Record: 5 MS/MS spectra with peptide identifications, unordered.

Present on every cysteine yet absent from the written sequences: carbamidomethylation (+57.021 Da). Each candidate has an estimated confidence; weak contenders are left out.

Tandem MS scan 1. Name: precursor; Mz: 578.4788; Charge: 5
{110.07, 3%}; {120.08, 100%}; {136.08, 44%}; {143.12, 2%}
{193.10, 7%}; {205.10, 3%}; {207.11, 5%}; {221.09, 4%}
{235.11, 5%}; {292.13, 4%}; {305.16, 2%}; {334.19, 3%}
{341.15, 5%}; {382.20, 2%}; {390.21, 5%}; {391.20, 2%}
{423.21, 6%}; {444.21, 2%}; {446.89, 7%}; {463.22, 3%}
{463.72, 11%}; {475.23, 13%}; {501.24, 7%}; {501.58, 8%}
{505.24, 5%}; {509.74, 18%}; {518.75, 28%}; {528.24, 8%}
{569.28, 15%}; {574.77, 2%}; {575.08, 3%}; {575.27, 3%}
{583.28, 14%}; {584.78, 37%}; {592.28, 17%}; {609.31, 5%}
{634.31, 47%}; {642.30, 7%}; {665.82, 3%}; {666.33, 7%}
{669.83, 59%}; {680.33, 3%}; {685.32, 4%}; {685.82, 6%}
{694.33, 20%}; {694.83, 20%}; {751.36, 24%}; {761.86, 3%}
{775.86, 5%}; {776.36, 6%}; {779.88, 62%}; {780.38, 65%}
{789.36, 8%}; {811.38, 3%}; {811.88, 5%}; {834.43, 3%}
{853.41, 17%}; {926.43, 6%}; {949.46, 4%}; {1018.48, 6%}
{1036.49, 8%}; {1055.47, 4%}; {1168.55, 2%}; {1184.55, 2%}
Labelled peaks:
110.07 → imm H
120.08 → imm F
136.08 → imm Y
193.10 → internal GY-CO
205.10 → internal FG
207.11 → internal SF-CO
221.09 → internal GY
235.11 → internal SF
292.13 → internal GYA
305.16 → b5++
334.19 → b3
341.15 → internal GPAD
382.20 → b7++
390.21 → y3
391.20 → internal GYAV
423.21 → y10+++
446.89 → y11+++
463.72 → y7++
475.23 → b9++
501.24 → y12+++
501.58 → y12+++ iso1
505.24 → y4
509.74 → b10-H2O++
518.75 → b10++
528.24 → y8++
569.28 → y14+++
575.08 → parent-NH3^5
583.28 → b11-H2O++
584.78 → y9++
592.28 → b11++
609.31 → b5
634.31 → y10++
642.30 → y5
665.82 → b12++
666.33 → b6
669.83 → y11++
685.32 → b13-H2O++
685.82 → b13-NH3++
694.33 → b13++
694.83 → b13++ iso1
751.36 → y12++
775.86 → b14++
776.36 → b14++ iso1
779.88 → y13++
780.38 → y13++ iso1
789.36 → y6
811.38 → b15++
811.88 → b15++ iso1
834.43 → b8
853.41 → y14++
926.43 → y7
949.46 → b9
1018.48 → b10-H2O
1036.49 → b10
1055.47 → y8
1168.55 → y9
Best candidate: PVHFQGPADSFFGYAVLEHFHDNTR
Confidence in the match: 99%

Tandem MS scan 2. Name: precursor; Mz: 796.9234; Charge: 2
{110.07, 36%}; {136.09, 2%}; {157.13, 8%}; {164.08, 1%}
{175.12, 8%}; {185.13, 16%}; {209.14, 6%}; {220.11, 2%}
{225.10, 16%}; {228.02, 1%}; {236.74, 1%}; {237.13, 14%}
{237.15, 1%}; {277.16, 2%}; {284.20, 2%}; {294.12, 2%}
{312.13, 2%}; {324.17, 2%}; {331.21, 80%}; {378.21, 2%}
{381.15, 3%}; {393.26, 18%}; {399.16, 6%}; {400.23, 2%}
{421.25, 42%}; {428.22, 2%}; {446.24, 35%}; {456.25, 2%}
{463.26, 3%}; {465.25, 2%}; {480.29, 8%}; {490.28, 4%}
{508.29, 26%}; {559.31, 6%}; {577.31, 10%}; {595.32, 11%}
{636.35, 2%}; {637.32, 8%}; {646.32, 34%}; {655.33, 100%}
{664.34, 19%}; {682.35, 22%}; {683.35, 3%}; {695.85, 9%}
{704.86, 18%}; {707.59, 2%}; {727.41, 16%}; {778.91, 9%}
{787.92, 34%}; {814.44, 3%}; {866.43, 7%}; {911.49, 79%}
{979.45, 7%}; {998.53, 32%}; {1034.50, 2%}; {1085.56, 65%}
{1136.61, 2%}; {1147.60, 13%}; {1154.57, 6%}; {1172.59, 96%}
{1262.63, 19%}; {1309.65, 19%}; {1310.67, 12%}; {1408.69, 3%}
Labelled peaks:
110.07 → imm H
157.13 → a2
175.12 → y1
185.13 → b2
209.14 → internal VH-CO
225.10 → internal HS
237.13 → internal VH
284.20 → b3
294.12 → internal HSS-H2O
312.13 → internal HSS
324.17 → internal VHS
331.21 → y3
393.26 → a4
399.16 → internal HSSS
421.25 → b4
446.24 → y4
456.25 → y9++
480.29 → a5
490.28 → b5-H2O
508.29 → b5
577.31 → b6-H2O
595.32 → b6
646.32 → y13-H2O++
655.33 → y13++
664.34 → b7-H2O
682.35 → b7
695.85 → y14-H2O++
704.86 → y14++
727.41 → y7
787.92 → parent-H2O++
814.44 → y8
866.43 → b9
911.49 → y9
998.53 → y10
1085.56 → y11
1147.60 → b12
1154.57 → y12-H2O
1172.59 → y12
1262.63 → b13
1309.65 → y13
Best candidate: ALVHSSSPSPALN(deam)GVR
Confidence in the match: 99%

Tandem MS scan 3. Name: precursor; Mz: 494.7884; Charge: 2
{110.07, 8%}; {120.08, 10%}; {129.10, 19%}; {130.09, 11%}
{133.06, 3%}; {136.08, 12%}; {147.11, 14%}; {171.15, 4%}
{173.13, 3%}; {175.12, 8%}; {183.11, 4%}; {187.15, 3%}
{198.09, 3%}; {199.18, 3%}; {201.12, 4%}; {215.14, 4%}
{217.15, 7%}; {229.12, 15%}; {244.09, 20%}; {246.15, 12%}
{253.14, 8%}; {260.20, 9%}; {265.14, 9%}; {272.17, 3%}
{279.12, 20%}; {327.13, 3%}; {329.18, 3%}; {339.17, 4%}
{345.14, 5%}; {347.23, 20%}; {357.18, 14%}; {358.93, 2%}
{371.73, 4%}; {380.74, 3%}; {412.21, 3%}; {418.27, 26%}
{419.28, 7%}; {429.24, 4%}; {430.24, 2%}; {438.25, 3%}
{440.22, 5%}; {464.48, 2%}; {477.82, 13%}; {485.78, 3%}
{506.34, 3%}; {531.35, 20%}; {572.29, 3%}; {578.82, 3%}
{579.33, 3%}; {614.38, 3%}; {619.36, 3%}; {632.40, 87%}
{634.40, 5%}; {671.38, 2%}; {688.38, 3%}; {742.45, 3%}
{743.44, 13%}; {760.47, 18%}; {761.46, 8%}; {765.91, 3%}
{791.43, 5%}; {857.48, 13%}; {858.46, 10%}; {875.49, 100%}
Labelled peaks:
129.10 → y1-H2O
130.09 → y1-NH3
147.11 → y1
187.15 → internal TI-CO
201.12 → a2
215.14 → internal TI
229.12 → b2
244.09 → internal N(deam)Q
260.20 → y2
327.13 → internal N(deam)QT-H2O
329.18 → a3
339.17 → b3-H2O
345.14 → internal N(deam)QT
347.23 → y3
357.18 → b3
371.73 → y7-H2O++
418.27 → y4
429.24 → y8-H2O++
438.25 → y8++
440.22 → b4-H2O
485.78 → parent-H2O++
531.35 → y5
614.38 → y6-H2O
632.40 → y6
742.45 → y7-H2O
743.44 → y7-NH3
760.47 → y7
857.48 → y8-H2O
858.46 → y8-NH3
875.49 → y8
Best candidate: LN(deam)QTIASLK
Confidence in the match: 99%

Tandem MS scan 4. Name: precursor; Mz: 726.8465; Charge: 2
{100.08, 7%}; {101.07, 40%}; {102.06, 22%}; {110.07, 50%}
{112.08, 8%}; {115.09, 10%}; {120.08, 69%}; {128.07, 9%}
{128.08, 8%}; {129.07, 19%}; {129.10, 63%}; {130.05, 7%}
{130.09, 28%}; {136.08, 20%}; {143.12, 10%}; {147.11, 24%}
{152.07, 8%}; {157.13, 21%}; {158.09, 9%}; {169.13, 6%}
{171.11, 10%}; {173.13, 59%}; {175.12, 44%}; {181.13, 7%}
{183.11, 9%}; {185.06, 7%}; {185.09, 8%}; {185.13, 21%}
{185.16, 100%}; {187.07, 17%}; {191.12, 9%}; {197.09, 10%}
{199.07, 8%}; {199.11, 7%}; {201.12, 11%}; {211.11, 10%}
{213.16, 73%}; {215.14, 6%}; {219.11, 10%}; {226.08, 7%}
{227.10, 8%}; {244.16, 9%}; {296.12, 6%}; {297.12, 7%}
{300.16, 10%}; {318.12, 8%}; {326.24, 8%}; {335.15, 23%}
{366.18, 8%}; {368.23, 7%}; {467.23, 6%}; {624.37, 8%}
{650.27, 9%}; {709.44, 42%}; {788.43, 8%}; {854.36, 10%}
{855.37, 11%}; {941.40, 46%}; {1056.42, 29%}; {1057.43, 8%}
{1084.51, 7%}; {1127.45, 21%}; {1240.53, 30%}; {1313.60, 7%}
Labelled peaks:
102.06 → imm E
120.08 → imm F
158.09 → y1-NH3
175.12 → y1
185.16 → a2
213.16 → b2
300.16 → internal LAD
318.12 → y2-NH3
326.24 → b3
335.15 → y2
650.27 → y4
854.36 → y6
941.40 → y7
1056.42 → y8
1127.45 → y9
1240.53 → y10
Best candidate: LVLADSGFWECR
Confidence in the match: 99%

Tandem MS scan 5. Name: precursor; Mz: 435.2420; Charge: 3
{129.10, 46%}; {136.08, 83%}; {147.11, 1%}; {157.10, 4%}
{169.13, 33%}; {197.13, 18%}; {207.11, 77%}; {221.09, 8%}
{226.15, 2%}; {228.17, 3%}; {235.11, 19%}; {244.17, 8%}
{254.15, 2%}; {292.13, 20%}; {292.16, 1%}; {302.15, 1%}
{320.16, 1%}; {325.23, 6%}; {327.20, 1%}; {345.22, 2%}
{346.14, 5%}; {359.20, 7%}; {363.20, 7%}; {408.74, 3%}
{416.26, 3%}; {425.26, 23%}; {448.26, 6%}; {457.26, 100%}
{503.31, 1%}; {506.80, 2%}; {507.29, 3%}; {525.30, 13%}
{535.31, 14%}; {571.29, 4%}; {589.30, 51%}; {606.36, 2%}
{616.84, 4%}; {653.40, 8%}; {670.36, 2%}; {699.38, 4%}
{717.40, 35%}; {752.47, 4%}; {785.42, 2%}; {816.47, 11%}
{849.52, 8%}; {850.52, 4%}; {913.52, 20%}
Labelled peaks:
129.10 → y1-H2O
136.08 → imm Y
147.11 → y1
157.10 → internal GV
169.13 → internal VP-CO
197.13 → internal VP
207.11 → a2
221.09 → internal YG
226.15 → y2-H2O
228.17 → internal VK
235.11 → b2
244.17 → y2
254.15 → internal GVP
292.13 → b3
320.16 → internal YGV
325.23 → internal PVK
327.20 → y3-H2O
345.22 → y3
346.14 → internal PM(ox)T
359.20 → y6++
408.74 → y7++
425.26 → y8-CH4SO++
448.26 → y8-H2O++
457.26 → y8++
503.31 → y10-CH4SO++
506.80 → y9++
525.30 → y5-CH4SO
535.31 → y10++
571.29 → y5-H2O
589.30 → y5
616.84 → y11++
653.40 → y6-CH4SO
670.36 → internal PVKPM(ox)T
699.38 → y6-H2O
717.40 → y6
752.47 → y7-CH4SO
816.47 → y7
849.52 → y8-CH4SO
913.52 → y8
Best candidate: AYGVPVKPM(ox)TPK
Confidence in the match: 99%

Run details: Derived from Homo sapiens. Cleaved with trypsin. Fragmentation used: HCD.